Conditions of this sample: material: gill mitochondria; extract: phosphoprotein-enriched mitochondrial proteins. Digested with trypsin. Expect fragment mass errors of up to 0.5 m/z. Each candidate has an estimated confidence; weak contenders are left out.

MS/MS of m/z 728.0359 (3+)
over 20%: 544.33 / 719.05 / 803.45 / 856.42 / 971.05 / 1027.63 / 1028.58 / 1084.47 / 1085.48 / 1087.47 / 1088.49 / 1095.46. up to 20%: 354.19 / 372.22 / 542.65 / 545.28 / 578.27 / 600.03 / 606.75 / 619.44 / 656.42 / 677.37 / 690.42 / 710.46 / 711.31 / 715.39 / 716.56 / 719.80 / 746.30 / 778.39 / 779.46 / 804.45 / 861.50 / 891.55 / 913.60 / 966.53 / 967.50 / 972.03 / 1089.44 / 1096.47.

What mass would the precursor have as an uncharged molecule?
Result 2181.086 Da; calc: (m/z − 1.00728) × 3.

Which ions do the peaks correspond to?
y6 (746.30), y7 +D (861.50), y9 +PE (1087.47), y9 2+ (544.33), y11 2+ +YE (690.42), y15 2+ (913.60), y16 2+ +D (971.05), y17 2+ +I (1027.63), b5 (619.44), b7 +LA (803.45), b8 +Y (966.53), b9 +E (1095.46), b12 2+ +PED (719.05), b6-NH3 (715.39), b7 isotope (804.45), b8 isotope (967.50), y9 isotope (1088.49), b9 isotope (1096.47)

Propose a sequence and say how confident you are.
KIDYVLAYEPEDNEDLKK
Estimated confidence: very high

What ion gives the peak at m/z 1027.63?
The m/z 1027.63 peak is y17 2+, meaning the last 17 residues (IDYVLAYEPEDNEDLKK), charge 2+.

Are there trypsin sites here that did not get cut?
Number missed: 2, directly after K1 and K17.

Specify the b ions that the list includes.
b5, b7, b8, b9 and b12.